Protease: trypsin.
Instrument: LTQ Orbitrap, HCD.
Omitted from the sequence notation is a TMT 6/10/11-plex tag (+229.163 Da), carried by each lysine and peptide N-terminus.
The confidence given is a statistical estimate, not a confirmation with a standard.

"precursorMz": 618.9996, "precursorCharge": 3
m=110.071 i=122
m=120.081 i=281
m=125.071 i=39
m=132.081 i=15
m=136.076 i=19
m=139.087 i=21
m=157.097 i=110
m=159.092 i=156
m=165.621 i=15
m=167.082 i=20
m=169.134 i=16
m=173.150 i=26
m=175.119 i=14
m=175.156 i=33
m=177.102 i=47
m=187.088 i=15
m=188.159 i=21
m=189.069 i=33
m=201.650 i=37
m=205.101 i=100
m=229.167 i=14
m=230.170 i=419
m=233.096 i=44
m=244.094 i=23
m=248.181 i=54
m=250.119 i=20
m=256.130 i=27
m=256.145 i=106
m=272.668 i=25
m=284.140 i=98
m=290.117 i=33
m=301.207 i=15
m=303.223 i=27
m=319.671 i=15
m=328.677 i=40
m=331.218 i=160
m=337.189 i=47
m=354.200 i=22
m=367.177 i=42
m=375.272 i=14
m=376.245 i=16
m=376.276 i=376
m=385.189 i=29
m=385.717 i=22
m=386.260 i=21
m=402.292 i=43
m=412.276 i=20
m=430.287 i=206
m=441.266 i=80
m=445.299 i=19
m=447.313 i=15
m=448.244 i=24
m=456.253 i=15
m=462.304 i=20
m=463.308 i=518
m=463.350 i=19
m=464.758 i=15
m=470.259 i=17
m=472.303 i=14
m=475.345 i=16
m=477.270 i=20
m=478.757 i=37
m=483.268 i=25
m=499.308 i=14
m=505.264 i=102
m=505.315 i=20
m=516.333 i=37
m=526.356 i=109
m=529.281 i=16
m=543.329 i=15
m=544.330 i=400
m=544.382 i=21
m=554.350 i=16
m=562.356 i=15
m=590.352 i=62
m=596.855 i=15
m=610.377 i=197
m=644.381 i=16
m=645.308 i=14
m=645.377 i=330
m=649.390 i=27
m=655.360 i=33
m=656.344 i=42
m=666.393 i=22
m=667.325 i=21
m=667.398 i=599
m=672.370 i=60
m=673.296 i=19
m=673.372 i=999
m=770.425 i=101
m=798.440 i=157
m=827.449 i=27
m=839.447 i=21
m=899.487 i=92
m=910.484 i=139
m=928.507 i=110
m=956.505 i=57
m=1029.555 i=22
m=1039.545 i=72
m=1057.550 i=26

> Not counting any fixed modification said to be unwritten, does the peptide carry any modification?
The answer is no.

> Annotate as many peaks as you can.
y1 at 376.276, y2 at 463.308, y3 at 610.377, y4 at 667.398, y5 at 798.440, y6 at 899.487, b1 at 331.218, b2 at 430.287, b3 at 544.330, b4 at 673.372, b5 at 770.425, b6 at 956.505, b7 at 1057.550, y2-18 at 445.299, y4-18 at 649.390, b2-18 at 412.276, b4-18 at 655.360, b7-18 at 1039.545, a1 at 303.223, a2 at 402.292, a3 at 516.333, a4 at 645.377, a6 at 928.507, a7 at 1029.555, internal-MG at 189.069, internal-TM-28 at 205.101, internal-TM at 233.096, internal-NE at 244.094, internal-PW-28 at 256.145, internal-PW at 284.140, internal-TMG at 290.117, internal-PWT-18 at 367.177, internal-PWT at 385.189, F immonium at 120.081, W immonium at 159.092, tag ion at 230.170

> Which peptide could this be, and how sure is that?
TVNEPWTMGFSK, 99%

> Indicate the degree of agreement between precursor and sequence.
The computed m/z is 618.9990; the error is therefore +1.0 ppm.

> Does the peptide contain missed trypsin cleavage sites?
There are none.

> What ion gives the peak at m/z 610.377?
Ion y3 is the peak at m/z 610.377: the last 3 residues (FSK), charge 1+.

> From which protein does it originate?
Cap-specific mRNA (nucleoside-2'-O-)-methyltransferase 1 (CMTR1, Q8N1G2), residues 753 to 764.